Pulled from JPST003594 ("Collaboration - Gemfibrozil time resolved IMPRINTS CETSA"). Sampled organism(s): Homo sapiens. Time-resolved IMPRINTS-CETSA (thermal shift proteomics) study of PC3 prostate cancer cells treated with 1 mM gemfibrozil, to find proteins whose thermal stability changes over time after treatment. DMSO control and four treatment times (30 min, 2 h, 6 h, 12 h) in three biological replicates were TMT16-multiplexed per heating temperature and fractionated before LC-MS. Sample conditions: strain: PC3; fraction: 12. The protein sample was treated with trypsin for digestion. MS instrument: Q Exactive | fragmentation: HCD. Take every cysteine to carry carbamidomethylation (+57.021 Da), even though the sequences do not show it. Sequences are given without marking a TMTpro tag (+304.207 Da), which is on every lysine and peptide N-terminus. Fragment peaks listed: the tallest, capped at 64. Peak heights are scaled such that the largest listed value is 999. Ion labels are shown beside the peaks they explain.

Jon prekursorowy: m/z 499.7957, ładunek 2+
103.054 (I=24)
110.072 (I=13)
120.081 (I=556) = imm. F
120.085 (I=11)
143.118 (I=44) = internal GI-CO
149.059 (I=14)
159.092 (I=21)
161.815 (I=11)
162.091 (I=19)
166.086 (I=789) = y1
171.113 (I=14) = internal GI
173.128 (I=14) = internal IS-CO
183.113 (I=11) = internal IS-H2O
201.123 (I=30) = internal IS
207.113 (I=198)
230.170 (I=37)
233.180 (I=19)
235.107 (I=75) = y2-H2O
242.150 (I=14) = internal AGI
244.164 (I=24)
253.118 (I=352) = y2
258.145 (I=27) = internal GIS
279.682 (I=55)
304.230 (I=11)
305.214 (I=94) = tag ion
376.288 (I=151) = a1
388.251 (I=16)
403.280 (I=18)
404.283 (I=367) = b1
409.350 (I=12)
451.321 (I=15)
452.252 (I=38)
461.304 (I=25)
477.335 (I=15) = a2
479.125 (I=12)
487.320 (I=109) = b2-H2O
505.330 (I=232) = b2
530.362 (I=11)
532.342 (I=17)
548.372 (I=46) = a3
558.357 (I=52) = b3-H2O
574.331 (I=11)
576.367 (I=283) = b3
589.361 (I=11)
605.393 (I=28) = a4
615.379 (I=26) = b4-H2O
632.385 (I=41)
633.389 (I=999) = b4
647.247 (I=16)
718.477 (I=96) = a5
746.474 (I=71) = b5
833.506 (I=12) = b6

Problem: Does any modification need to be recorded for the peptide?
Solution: None.

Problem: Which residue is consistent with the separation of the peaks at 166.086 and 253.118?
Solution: They sit 87.032 apart, and that matches serine (S) (residue mass 87.032).

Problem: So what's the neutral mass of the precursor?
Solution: The m/z less the proton mass (1.00728), all multiplied by 2, is 997.577 Da.

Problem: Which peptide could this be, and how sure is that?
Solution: VTAGISF, 0.99

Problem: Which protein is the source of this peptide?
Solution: Serine protease HTRA2, mitochondrial (HTRA2, O43464), residues 325 to 331 (other genes whose proteins hold it: 2).

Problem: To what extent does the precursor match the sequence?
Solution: The mass error is 0.0 ppm, as the calculated m/z is 499.7957.

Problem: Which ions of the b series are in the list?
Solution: b1, b2, b3, b4, b5 and b6.